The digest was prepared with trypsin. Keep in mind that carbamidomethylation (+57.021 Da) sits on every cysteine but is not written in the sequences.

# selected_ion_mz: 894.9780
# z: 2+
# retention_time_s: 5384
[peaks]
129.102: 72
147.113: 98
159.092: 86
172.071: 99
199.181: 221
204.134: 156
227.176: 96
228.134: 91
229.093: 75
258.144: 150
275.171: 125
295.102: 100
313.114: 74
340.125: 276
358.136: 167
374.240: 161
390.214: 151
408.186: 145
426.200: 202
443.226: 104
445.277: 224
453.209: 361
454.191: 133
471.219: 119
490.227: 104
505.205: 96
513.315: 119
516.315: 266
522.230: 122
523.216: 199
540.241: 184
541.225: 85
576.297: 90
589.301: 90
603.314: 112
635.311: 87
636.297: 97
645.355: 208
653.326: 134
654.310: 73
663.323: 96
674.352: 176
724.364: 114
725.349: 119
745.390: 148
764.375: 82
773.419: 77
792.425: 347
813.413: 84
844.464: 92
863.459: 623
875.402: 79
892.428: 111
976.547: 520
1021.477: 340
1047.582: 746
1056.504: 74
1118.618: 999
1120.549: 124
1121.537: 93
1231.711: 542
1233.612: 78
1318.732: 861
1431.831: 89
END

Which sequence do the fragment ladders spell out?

Neutral precursor mass: 1787.941 Da, from m/z 894.9780 at charge 2+.

y ladder (C-terminus first), start = water + proton (19.018):
y1 147.113: +128.095 = K
y2 275.171: +128.058 = Q
y3 374.240: +99.069 = V
y4 445.277: +71.037 = A
y5 516.315: +71.038 = A
y6 645.355: +129.040 = E
y7 792.425: +147.070 = F
y8 863.459: +71.034 = A
y9 976.547: +113.088 = L/I
y10 1047.582: +71.035 = A
y11 1118.618: +71.036 = A
y12 1231.711: +113.093 = L/I
y13 1318.732: +87.021 = S
y14 1431.831: +113.099 = L/I
MH+ exceeds the last y ion by 357.12, corresponding to an open gap

b ions, from the N-terminus, starting at a proton (1.007):
b? 358.136: +357.129 = an open gap
b? 471.219: +113.083 = L/I
b? 813.413: +342.194 = a mass that would fit R + W

Partial sequence: [357.129]LSLAALAFEAAVQK. I and L are not distinguished.

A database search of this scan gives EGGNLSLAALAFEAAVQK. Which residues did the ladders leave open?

357.129 = EGGN (calculated 357.128)
Its calculated mass is 1787.942 Da, and the precursor gives 1787.941.

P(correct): 99%
Assigned peaks: {"1118.618": "y11", "1318.732": "y13", "1047.582": "y10", "863.459": "y8", "1231.711": "y12", "976.547": "y9", "453.209": "b5-H2O", "792.425": "y7", "340.125": "b4-H2O", "516.315": "y5", "445.277": "y4", "645.355": "y6", "540.241": "b6-H2O", "358.136": "b4", "374.240": "y3", "258.144": "y2-NH3", "653.326": "b7-H2O", "454.191": "b5-NH3", "275.171": "y2", "471.219": "b5", "725.349": "b8-NH3", "724.364": "b8-H2O", "443.226": "a5", "172.071": "int. GN", "147.113": "y1", "228.134": "int. NL", "1431.831": "y14", "541.225": "b6-NH3", "813.413": "b9", "229.093": "int. GGN", "654.310": "b7-NH3", "129.102": "y1-H2O"}